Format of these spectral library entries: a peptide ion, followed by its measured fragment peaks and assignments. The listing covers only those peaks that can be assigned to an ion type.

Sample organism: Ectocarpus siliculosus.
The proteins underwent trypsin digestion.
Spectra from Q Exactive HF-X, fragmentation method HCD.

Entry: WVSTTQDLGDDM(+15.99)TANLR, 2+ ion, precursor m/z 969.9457
(159.092,28) (imm(W))
(175.119,15) (y1)
(258.160,100) (a2)
(286.155,46) (b2)
(345.140,10) (internal TQD)
(373.187,14) (b3)
(402.250,12) (y3)
(473.284,11) (y4)
(721.367,13) (y6)
(836.394,23) (y7)
(944.445,29) (y9-CH4SO)
(951.420,13) (y8)
(952.431,14) (y8 isotope)
(960.952,10) (parent-H2O++)
(961.451,18) (parent-H2O++ isotope)
(1008.443,73) (y9)
(1057.527,17) (y10-CH4SO)
(1121.527,29) (y10)
(1172.553,16) (y11-CH4SO)
(1236.554,34) (y11)
(1300.611,10) (y12-CH4SO)
(1364.621,20) (y12)
(1401.661,10) (y13-CH4SO)
(1465.666,21) (y13)
(1589.746,21) (y15-CH4SO)
(1653.742,28) (y15)
Posterior probability: 99%

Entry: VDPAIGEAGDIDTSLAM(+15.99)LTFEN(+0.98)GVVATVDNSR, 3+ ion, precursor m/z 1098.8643
(282.181,14) (internal PAI)
(284.124,14) (internal DPA)
(300.155,20) (internal IGE)
(376.193,28) (y3)
(383.193,33) (b4)
(491.220,33) (y4)
(496.276,50) (b5)
(590.289,19) (y5)
(682.340,24) (b7)
(691.334,41) (y6)
(753.372,30) (b8)
(762.373,83) (y7)
(861.441,94) (y8)
(925.424,12) (b10)
(960.509,27) (y9)
(1017.530,40) (y10)
(1038.511,19) (b11)
(1132.558,100) (y11)
(1243.601,15) (y12-H2O)
(1261.598,81) (y12)
(1391.636,12) (y13-NH3)
(1408.669,58) (y13)
(1509.716,42) (y14)
Posterior probability: 99%